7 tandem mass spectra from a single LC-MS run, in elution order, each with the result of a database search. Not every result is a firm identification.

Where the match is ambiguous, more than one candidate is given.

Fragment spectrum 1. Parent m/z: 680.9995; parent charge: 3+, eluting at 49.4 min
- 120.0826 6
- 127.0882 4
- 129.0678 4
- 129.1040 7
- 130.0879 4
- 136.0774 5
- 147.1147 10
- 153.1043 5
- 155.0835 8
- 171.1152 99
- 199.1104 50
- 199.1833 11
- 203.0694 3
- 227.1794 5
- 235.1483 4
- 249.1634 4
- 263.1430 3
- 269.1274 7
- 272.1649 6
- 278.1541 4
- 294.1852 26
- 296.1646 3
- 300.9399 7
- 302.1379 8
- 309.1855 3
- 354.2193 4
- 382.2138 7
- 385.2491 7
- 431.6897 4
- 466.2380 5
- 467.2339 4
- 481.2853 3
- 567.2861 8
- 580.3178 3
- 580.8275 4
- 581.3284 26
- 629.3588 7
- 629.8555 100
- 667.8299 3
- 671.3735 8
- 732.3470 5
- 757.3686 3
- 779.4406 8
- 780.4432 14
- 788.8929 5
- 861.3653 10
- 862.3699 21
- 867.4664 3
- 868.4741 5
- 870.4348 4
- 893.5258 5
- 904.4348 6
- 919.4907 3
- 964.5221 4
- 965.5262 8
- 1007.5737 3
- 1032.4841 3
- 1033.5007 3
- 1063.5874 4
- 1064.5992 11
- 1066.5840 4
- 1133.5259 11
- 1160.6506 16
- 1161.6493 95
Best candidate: SDVYLEDTTLFQHTESR
Est. probability: 0.90
Calculated monoisotopic mass: 2039.9436 Da
Explained intensity: 7%
Species: Carnobacterium divergens
Ion assignments:
- 120.0826 6 <immonium F>
- 127.0882 4 <?>
- 129.0678 4 <?>
- 129.1040 7 <?>
- 130.0879 4 <?>
- 136.0774 5 <immonium Y>
- 147.1147 10 <?>
- 153.1043 5 <?>
- 155.0835 8 <?>
- 171.1152 99 <?>
- 199.1104 50 <?>
- 199.1833 11 <?>
- 203.0694 3 <b2>
- 227.1794 5 <?>
- 235.1483 4 <?>
- 249.1634 4 <?>
- 263.1430 3 <?>
- 269.1274 7 <?>
- 272.1649 6 <?>
- 278.1541 4 <?>
- 294.1852 26 <?>
- 296.1646 3 <?>
- 300.9399 7 <?>
- 302.1379 8 <b3>
- 309.1855 3 <?>
- 354.2193 4 <?>
- 382.2138 7 <?>
- 385.2491 7 <?>
- 431.6897 4 <?>
- 466.2380 5 <?>
- 467.2339 4 <?>
- 481.2853 3 <?>
- 567.2861 8 <?>
- 580.3178 3 <?>
- 580.8275 4 <?>
- 581.3284 26 <?>
- 629.3588 7 <?>
- 629.8555 100 <?>
- 667.8299 3 <y11^2+>
- 671.3735 8 <?>
- 732.3470 5 <y12^2+>
- 757.3686 3 <y6>
- 779.4406 8 <?>
- 780.4432 14 <?>
- 788.8929 5 <y13^2+>
- 861.3653 10 <?>
- 862.3699 21 <?>
- 867.4664 3 <?>
- 868.4741 5 <?>
- 870.4348 4 <y14^2+>
- 893.5258 5 <?>
- 904.4348 6 <y7>
- 919.4907 3 <?>
- 964.5221 4 <?>
- 965.5262 8 <?>
- 1007.5737 3 <?>
- 1032.4841 3 <?>
- 1033.5007 3 <?>
- 1063.5874 4 <?>
- 1064.5992 11 <?>
- 1066.5840 4 <?>
- 1133.5259 11 <?>
- 1160.6506 16 <?>
- 1161.6493 95 <?>
Probably co-isolated: TPPGNIVLTGDFK, 2+, precursor 679.88. Ions: y1 147.11, b2 199.11, y2 294.19, b3 296.16, y4 466.24, b5 467.23, y5 567.29, b6 580.32, y7 779.44, b9 893.53, y10 1063.59, y11 1160.65

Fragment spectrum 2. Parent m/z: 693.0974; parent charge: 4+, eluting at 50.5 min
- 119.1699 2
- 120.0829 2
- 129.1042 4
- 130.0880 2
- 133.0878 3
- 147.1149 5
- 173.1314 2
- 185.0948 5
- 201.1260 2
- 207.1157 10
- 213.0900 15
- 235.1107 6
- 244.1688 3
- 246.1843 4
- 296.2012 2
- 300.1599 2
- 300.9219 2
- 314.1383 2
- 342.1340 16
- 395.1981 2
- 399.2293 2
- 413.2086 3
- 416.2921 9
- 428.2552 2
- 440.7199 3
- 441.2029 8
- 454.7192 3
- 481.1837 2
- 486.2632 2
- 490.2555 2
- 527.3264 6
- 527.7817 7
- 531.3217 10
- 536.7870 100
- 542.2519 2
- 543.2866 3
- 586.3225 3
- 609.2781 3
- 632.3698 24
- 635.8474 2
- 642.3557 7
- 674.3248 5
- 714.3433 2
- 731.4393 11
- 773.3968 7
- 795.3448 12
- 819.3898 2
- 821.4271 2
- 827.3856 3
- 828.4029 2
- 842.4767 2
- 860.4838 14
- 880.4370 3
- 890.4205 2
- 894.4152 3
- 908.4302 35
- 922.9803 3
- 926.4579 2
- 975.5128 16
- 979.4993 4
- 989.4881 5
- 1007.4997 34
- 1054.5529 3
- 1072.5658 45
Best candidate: VTIPESWATEEVSEEERDTSHLPK
Est. probability: 0.90
Calculated monoisotopic mass: 2768.3141 Da
Explained intensity: 4%
Species: Carnobacterium divergens
Ion assignments:
- 119.1699 2 <?>
- 120.0829 2 <?>
- 129.1042 4 <y1-18>
- 130.0880 2 <y1-17>
- 133.0878 3 <?>
- 147.1149 5 <y1>
- 173.1314 2 <a2>
- 185.0948 5 <?>
- 201.1260 2 <b2>
- 207.1157 10 <?>
- 213.0900 15 <?>
- 235.1107 6 <?>
- 244.1688 3 <y2>
- 246.1843 4 <?>
- 296.2012 2 <b3-18>
- 300.1599 2 <?>
- 300.9219 2 <?>
- 314.1383 2 <?>
- 342.1340 16 <?>
- 395.1981 2 <?>
- 399.2293 2 <?>
- 413.2086 3 <?>
- 416.2921 9 <?>
- 428.2552 2 <?>
- 440.7199 3 <?>
- 441.2029 8 <?>
- 454.7192 3 <?>
- 481.1837 2 <?>
- 486.2632 2 <?>
- 490.2555 2 <?>
- 527.3264 6 <?>
- 527.7817 7 <?>
- 531.3217 10 <?>
- 536.7870 100 <?>
- 542.2519 2 <?>
- 543.2866 3 <?>
- 586.3225 3 <?>
- 609.2781 3 <?>
- 632.3698 24 <?>
- 635.8474 2 <?>
- 642.3557 7 <?>
- 674.3248 5 <?>
- 714.3433 2 <?>
- 731.4393 11 <?>
- 773.3968 7 <?>
- 795.3448 12 <?>
- 819.3898 2 <y21^3+>
- 821.4271 2 <?>
- 827.3856 3 <?>
- 828.4029 2 <y14^2+>
- 842.4767 2 <?>
- 860.4838 14 <?>
- 880.4370 3 <?>
- 890.4205 2 <?>
- 894.4152 3 <?>
- 908.4302 35 <?>
- 922.9803 3 <?>
- 926.4579 2 <?>
- 975.5128 16 <?>
- 979.4993 4 <?>
- 989.4881 5 <?>
- 1007.4997 34 <?>
- 1054.5529 3 <?>
- 1072.5658 45 <?>

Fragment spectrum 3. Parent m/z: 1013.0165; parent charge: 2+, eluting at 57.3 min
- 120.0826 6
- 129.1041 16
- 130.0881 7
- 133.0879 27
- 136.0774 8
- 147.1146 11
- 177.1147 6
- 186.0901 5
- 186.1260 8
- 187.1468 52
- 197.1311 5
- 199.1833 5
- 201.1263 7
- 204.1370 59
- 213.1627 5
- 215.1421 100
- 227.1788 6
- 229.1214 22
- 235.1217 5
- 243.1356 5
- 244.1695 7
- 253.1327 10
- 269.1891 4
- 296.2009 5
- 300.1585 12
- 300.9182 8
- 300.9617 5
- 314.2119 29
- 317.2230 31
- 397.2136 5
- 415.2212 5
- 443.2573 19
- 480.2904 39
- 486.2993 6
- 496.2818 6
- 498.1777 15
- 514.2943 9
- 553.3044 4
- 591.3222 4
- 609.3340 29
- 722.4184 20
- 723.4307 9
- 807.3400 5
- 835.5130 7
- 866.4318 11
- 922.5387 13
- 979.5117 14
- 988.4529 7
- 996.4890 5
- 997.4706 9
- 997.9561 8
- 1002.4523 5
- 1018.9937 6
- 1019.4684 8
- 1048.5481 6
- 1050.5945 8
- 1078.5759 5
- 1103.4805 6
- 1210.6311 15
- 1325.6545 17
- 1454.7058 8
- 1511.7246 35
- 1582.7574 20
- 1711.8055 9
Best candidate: TLVEAGEDC[Carbamidomethyl]QSLLEYIGK
Est. probability: 0.90
Calculated monoisotopic mass: 2023.9772 Da
Explained intensity: 76%
Species: Carnobacterium divergens
Ion assignments:
- 120.0826 6 <?>
- 129.1041 16 <y1-18>
- 130.0881 7 <y1-17>
- 133.0879 27 <?>
- 136.0774 8 <immonium Y>
- 147.1146 11 <y1>
- 177.1147 6 <?>
- 186.0901 5 <?>
- 186.1260 8 <y2-18>
- 187.1468 52 <a2>
- 197.1311 5 <b2-18>
- 199.1833 5 <internal-LL-28>
- 201.1263 7 <internal-SL>
- 204.1370 59 <y2>
- 213.1627 5 <internal-LV>
- 215.1421 100 <b2>
- 227.1788 6 <internal-LL>
- 229.1214 22 <internal-VE>
- 235.1217 5 <?>
- 243.1356 5 <internal-LE>
- 244.1695 7 <?>
- 253.1327 10 <?>
- 269.1891 4 <?>
- 296.2009 5 <b3-18>
- 300.1585 12 <internal-VEA>
- 300.9182 8 <?>
- 300.9617 5 <?>
- 314.2119 29 <b3>
- 317.2230 31 <y3>
- 397.2136 5 <?>
- 415.2212 5 <?>
- 443.2573 19 <b4>
- 480.2904 39 <y4>
- 486.2993 6 <a5>
- 496.2818 6 <b5-18>
- 498.1777 15 <?>
- 514.2943 9 <b5>
- 553.3044 4 <b6-18>
- 591.3222 4 <y5-18>
- 609.3340 29 <y5>
- 722.4184 20 <y6>
- 723.4307 9 <?>
- 807.3400 5 <?>
- 835.5130 7 <y7>
- 866.4318 11 <?>
- 922.5387 13 <y8>
- 979.5117 14 <?>
- 988.4529 7 <?>
- 996.4890 5 <?>
- 997.4706 9 <?>
- 997.9561 8 <?>
- 1002.4523 5 <?>
- 1018.9937 6 <?>
- 1019.4684 8 <?>
- 1048.5481 6 <?>
- 1050.5945 8 <y9>
- 1078.5759 5 <?>
- 1103.4805 6 <b10>
- 1210.6311 15 <y10>
- 1325.6545 17 <y11>
- 1454.7058 8 <y12>
- 1511.7246 35 <y13>
- 1582.7574 20 <y14>
- 1711.8055 9 <y15>

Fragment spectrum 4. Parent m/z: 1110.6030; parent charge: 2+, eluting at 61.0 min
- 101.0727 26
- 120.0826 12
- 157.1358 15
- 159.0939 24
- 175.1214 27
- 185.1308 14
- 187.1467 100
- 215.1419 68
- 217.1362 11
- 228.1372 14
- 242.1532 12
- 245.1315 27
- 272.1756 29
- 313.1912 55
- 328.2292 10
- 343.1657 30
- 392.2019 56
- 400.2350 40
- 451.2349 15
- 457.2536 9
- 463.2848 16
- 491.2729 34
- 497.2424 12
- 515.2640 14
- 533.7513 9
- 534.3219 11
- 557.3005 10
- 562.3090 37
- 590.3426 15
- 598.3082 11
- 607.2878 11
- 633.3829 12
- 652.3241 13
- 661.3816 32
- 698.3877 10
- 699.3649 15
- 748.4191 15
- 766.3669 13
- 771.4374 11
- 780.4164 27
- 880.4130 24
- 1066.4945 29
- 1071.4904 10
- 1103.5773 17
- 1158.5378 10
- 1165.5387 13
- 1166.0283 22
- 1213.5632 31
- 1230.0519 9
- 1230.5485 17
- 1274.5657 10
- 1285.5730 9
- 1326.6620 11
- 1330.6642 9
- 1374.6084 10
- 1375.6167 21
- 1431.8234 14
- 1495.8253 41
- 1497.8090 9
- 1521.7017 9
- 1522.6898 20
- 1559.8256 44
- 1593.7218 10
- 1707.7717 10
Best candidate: VAPFFVPM[Oxidation]VIGNM[Oxidation]AAGNIAIR
Est. probability: 0.60
Ion assignments:
- 101.0727 26 <?>
- 120.0826 12 <immonium F>
- 157.1358 15 <?>
- 159.0939 24 <?>
- 175.1214 27 <y1>
- 185.1308 14 <?>
- 187.1467 100 <?>
- 215.1419 68 <?>
- 217.1362 11 <?>
- 228.1372 14 <?>
- 242.1532 12 <?>
- 245.1315 27 <?>
- 272.1756 29 <?>
- 313.1912 55 <?>
- 328.2292 10 <?>
- 343.1657 30 <?>
- 392.2019 56 <?>
- 400.2350 40 <?>
- 451.2349 15 <?>
- 457.2536 9 <?>
- 463.2848 16 <?>
- 491.2729 34 <?>
- 497.2424 12 <?>
- 515.2640 14 <y10-17^2+>
- 533.7513 9 <?>
- 534.3219 11 <?>
- 557.3005 10 <?>
- 562.3090 37 <b5>
- 590.3426 15 <?>
- 598.3082 11 <?>
- 607.2878 11 <?>
- 633.3829 12 <a6>
- 652.3241 13 <?>
- 661.3816 32 <b6>
- 698.3877 10 <?>
- 699.3649 15 <?>
- 748.4191 15 <y15-64^2+>
- 766.3669 13 <?>
- 771.4374 11 <?>
- 780.4164 27 <y15^2+>
- 880.4130 24 <?>
- 1066.4945 29 <?>
- 1071.4904 10 <?>
- 1103.5773 17 <y11>
- 1158.5378 10 <?>
- 1165.5387 13 <?>
- 1166.0283 22 <?>
- 1213.5632 31 <?>
- 1230.0519 9 <?>
- 1230.5485 17 <?>
- 1274.5657 10 <?>
- 1285.5730 9 <?>
- 1326.6620 11 <?>
- 1330.6642 9 <?>
- 1374.6084 10 <?>
- 1375.6167 21 <?>
- 1431.8234 14 <?>
- 1495.8253 41 <y15-64>
- 1497.8090 9 <?>
- 1521.7017 9 <?>
- 1522.6898 20 <?>
- 1559.8256 44 <y15>
- 1593.7218 10 <?>
- 1707.7717 10 <?>

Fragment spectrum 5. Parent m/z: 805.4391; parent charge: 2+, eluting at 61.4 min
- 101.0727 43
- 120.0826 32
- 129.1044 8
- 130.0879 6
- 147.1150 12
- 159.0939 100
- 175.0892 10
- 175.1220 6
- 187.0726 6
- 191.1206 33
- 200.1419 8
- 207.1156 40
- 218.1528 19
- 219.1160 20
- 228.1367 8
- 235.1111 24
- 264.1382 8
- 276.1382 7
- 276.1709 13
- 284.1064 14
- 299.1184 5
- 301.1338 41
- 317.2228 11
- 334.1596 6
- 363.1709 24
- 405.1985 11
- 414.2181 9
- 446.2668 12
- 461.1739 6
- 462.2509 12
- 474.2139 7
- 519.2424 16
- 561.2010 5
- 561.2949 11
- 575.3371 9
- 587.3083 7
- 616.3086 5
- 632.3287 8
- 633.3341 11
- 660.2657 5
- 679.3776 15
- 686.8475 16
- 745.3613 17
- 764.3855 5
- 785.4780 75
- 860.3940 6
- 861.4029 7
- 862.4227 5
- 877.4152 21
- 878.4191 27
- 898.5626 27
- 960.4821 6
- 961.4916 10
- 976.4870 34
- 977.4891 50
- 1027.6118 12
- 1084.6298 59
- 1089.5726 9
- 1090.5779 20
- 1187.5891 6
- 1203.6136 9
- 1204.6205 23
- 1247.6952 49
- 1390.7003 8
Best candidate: SFQYGELPILWTR
Est. probability: 0.90
Calculated monoisotopic mass: 1608.8300 Da
Explained intensity: 48%
Ion assignments:
- 101.0727 43 <immonium Q>
- 120.0826 32 <immonium F>
- 129.1044 8 <?>
- 130.0879 6 <?>
- 147.1150 12 <?>
- 159.0939 100 <immonium W>
- 175.0892 10 <?>
- 175.1220 6 <y1>
- 187.0726 6 <internal-GE>
- 191.1206 33 <?>
- 200.1419 8 <?>
- 207.1156 40 <a2>
- 218.1528 19 <?>
- 219.1160 20 <?>
- 228.1367 8 <?>
- 235.1111 24 <b2>
- 264.1382 8 <?>
- 276.1382 7 <internal-FQ>
- 276.1709 13 <y2>
- 284.1064 14 <?>
- 299.1184 5 <?>
- 301.1338 41 <?>
- 317.2228 11 <?>
- 334.1596 6 <?>
- 363.1709 24 <b3>
- 405.1985 11 <?>
- 414.2181 9 <?>
- 446.2668 12 <?>
- 461.1739 6 <?>
- 462.2509 12 <y3>
- 474.2139 7 <?>
- 519.2424 16 <?>
- 561.2010 5 <?>
- 561.2949 11 <?>
- 575.3371 9 <y4>
- 587.3083 7 <?>
- 616.3086 5 <?>
- 632.3287 8 <?>
- 633.3341 11 <?>
- 660.2657 5 <?>
- 679.3776 15 <y11-18^2+>
- 686.8475 16 <?>
- 745.3613 17 <?>
- 764.3855 5 <?>
- 785.4780 75 <y6>
- 860.3940 6 <?>
- 861.4029 7 <?>
- 862.4227 5 <?>
- 877.4152 21 <?>
- 878.4191 27 <?>
- 898.5626 27 <y7>
- 960.4821 6 <?>
- 961.4916 10 <?>
- 976.4870 34 <?>
- 977.4891 50 <?>
- 1027.6118 12 <y8>
- 1084.6298 59 <y9>
- 1089.5726 9 <?>
- 1090.5779 20 <?>
- 1187.5891 6 <?>
- 1203.6136 9 <?>
- 1204.6205 23 <?>
- 1247.6952 49 <y10>
- 1390.7003 8 <?>

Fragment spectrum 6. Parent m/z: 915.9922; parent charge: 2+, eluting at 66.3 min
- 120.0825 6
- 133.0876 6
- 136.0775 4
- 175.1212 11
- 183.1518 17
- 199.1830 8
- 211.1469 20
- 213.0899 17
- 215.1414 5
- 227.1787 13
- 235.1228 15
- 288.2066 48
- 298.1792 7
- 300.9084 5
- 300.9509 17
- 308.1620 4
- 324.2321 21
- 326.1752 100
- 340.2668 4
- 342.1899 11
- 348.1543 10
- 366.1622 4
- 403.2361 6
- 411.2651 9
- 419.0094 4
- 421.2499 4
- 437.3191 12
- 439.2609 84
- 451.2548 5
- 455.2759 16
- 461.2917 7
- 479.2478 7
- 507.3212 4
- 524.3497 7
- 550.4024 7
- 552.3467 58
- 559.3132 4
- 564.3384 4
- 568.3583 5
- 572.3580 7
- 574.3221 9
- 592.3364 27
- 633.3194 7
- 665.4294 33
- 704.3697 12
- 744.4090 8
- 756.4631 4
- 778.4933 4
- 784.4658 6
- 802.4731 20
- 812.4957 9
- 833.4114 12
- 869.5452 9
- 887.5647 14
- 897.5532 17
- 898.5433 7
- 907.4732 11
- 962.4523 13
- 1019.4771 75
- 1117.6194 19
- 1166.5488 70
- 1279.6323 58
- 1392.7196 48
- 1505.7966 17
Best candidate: DPIIILFGEEATEDIR
Est. probability: 0.99
Calculated monoisotopic mass: 1829.9411 Da
Explained intensity: 69%
Ion assignments:
- 120.0825 6 <immonium F>
- 133.0876 6 <?>
- 136.0775 4 <?>
- 175.1212 11 <y1>
- 183.1518 17 <internal-PI-28>
- 199.1830 8 <?>
- 211.1469 20 <internal-PI>
- 213.0899 17 <b2>
- 215.1414 5 <?>
- 227.1787 13 <?>
- 235.1228 15 <?>
- 288.2066 48 <y2>
- 298.1792 7 <a3>
- 300.9084 5 <?>
- 300.9509 17 <?>
- 308.1620 4 <b3-18>
- 324.2321 21 <?>
- 326.1752 100 <b3>
- 340.2668 4 <internal-III>
- 342.1899 11 <?>
- 348.1543 10 <?>
- 366.1622 4 <?>
- 403.2361 6 <y3>
- 411.2651 9 <a4>
- 419.0094 4 <?>
- 421.2499 4 <b4-18>
- 437.3191 12 <?>
- 439.2609 84 <b4>
- 451.2548 5 <?>
- 455.2759 16 <?>
- 461.2917 7 <?>
- 479.2478 7 <?>
- 507.3212 4 <?>
- 524.3497 7 <a5>
- 550.4024 7 <internal-PIIIL>
- 552.3467 58 <b5>
- 559.3132 4 <?>
- 564.3384 4 <?>
- 568.3583 5 <?>
- 572.3580 7 <?>
- 574.3221 9 <?>
- 592.3364 27 <?>
- 633.3194 7 <?>
- 665.4294 33 <b6>
- 704.3697 12 <y6>
- 744.4090 8 <?>
- 756.4631 4 <?>
- 778.4933 4 <?>
- 784.4658 6 <?>
- 802.4731 20 <?>
- 812.4957 9 <b7>
- 833.4114 12 <y7>
- 869.5452 9 <?>
- 887.5647 14 <?>
- 897.5532 17 <?>
- 898.5433 7 <?>
- 907.4732 11 <precursor-17^2+>
- 962.4523 13 <y8>
- 1019.4771 75 <y9>
- 1117.6194 19 <?>
- 1166.5488 70 <y10>
- 1279.6323 58 <y11>
- 1392.7196 48 <y12>
- 1505.7966 17 <y13>
Probably co-isolated: LIPLMITNGMDGEQLPIYGDGLNIR, 3+, precursor 915.16. Ions: b2 227.18, b3 324.23, b4 437.32, b5 568.36, y5 572.36, y7 744.41, y10 1117.62

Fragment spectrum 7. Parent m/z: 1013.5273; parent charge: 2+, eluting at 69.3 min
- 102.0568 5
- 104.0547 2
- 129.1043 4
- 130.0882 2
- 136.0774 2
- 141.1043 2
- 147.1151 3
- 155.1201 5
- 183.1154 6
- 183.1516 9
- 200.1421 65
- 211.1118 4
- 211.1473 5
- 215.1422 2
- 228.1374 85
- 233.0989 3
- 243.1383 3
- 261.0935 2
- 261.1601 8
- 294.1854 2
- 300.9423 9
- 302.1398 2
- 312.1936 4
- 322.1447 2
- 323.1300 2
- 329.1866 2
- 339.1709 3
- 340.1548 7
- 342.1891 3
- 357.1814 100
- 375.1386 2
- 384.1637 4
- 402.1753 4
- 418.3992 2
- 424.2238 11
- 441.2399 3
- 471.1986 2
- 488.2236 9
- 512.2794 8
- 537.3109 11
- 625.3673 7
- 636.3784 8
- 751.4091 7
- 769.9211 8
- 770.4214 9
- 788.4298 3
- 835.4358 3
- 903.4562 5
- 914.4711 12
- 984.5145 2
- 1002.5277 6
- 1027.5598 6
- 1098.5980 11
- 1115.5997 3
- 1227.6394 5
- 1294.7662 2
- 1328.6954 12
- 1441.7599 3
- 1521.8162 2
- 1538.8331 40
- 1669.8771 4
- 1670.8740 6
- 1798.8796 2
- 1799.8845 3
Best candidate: NIEMPITEAIYDVLYNK
Est. probability: 0.99
Calculated monoisotopic mass: 2025.0129 Da
Explained intensity: 89%
Species: Carnobacterium divergens
Ion assignments:
- 102.0568 5 <immonium E>
- 104.0547 2 <immonium M>
- 129.1043 4 <y1-18>
- 130.0882 2 <y1-17>
- 136.0774 2 <immonium Y>
- 141.1043 2 <?>
- 147.1151 3 <y1>
- 155.1201 5 <?>
- 183.1154 6 <?>
- 183.1516 9 <internal-PI-28>
- 200.1421 65 <a2>
- 211.1118 4 <b2-17>
- 211.1473 5 <internal-PI>
- 215.1422 2 <internal-IT>
- 228.1374 85 <b2>
- 233.0989 3 <internal-EM-28>
- 243.1383 3 <internal-IE>
- 261.0935 2 <internal-EM>
- 261.1601 8 <y2>
- 294.1854 2 <internal-PIT-18>
- 300.9423 9 <?>
- 302.1398 2 <internal-TEA>
- 312.1936 4 <internal-PIT>
- 322.1447 2 <?>
- 323.1300 2 <?>
- 329.1866 2 <a3>
- 339.1709 3 <b3-18>
- 340.1548 7 <b3-17>
- 342.1891 3 <internal-MPI>
- 357.1814 100 <b3>
- 375.1386 2 <?>
- 384.1637 4 <?>
- 402.1753 4 <?>
- 418.3992 2 <?>
- 424.2238 11 <y3>
- 441.2399 3 <internal-PITE>
- 471.1986 2 <b4-17>
- 488.2236 9 <b4>
- 512.2794 8 <internal-PITEA>
- 537.3109 11 <y4>
- 625.3673 7 <internal-PITEAI>
- 636.3784 8 <y5>
- 751.4091 7 <y6>
- 769.9211 8 <y13^2+>
- 770.4214 9 <y13^2+ 13C>
- 788.4298 3 <?>
- 835.4358 3 <y14^2+>
- 903.4562 5 <?>
- 914.4711 12 <y7>
- 984.5145 2 <?>
- 1002.5277 6 <?>
- 1027.5598 6 <y8>
- 1098.5980 11 <y9>
- 1115.5997 3 <?>
- 1227.6394 5 <y10>
- 1294.7662 2 <?>
- 1328.6954 12 <y11>
- 1441.7599 3 <y12>
- 1521.8162 2 <y13-17>
- 1538.8331 40 <y13>
- 1669.8771 4 <y14>
- 1670.8740 6 <y14 13C>
- 1798.8796 2 <?>
- 1799.8845 3 <?>

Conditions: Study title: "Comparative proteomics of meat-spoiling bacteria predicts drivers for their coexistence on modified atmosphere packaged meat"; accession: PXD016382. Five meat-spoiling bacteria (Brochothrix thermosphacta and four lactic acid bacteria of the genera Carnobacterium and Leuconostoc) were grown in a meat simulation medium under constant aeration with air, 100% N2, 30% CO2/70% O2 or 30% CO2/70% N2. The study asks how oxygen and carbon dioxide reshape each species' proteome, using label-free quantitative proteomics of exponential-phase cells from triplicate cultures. Conditions of this sample: material: bacterial cells; medium: meat simulation medium; time: exponential growth phase. The proteins were cleaved with trypsin. Setup: Q Exactive HF-X, HCD.